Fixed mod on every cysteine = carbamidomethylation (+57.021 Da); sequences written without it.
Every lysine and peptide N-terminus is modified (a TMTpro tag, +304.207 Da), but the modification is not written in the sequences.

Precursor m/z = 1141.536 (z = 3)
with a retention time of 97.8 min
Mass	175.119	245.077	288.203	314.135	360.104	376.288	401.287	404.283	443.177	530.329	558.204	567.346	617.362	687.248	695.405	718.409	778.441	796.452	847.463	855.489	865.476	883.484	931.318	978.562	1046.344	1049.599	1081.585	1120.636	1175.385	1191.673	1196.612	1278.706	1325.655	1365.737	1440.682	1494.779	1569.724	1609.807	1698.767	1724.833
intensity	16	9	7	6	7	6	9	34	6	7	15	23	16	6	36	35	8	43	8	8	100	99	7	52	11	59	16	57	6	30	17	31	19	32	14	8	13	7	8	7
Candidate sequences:
#1 VYQTSPTDEDEEDDESSAAALFTSELLR (confident)
Molecular formula: C139[13C]7H225N33[15N]2O59
Calculated monoisotopic mass: 3421.5857 Da
Intensity explained: 97%
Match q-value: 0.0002
Protein's organism: Rattus norvegicus
Order not fixed by the main ion series: P6-T7
Peak assignments: 865.476 (y7+), 883.484 (b5+), 1049.599 (y9+), 1120.636 (y10+), 978.562 (y8+), 796.452 (b4+), 695.405 (b3+), 718.409 (y6+), 404.283 (b1+), 1365.737 (y13+), 1278.706 (y12+), 1191.673 (y11+), 567.346 (b2+), 1325.655 (b9+), 1196.612 (b8+), 175.119 (y1+), 1081.585 (b7+), 617.362 (y5+), 558.204 (int PTDED), 1440.682 (b10+), 1569.724 (b11+), 245.077 (int DE), 401.287 (y3+), 1494.779 (y14+), 855.489 (a5+), 1698.767 (b12+), 778.441 (b4-H2O+), 847.463 (y7-H2O+), 1724.833 (y16+), 530.329 (y4+), 1609.807 (y15+), 288.203 (y2+), 360.104 (int DED), 687.248 (int PTDEDE), 443.177 (int PTDE), 376.288 (a1+), 314.135 (int PTD)

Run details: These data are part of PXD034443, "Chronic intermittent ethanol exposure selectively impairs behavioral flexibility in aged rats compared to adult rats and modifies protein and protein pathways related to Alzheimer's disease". The sample material stems from Rattus norvegicus. The proteins were cleaved with trypsin. The mass spectrometer was Q Exactive HF.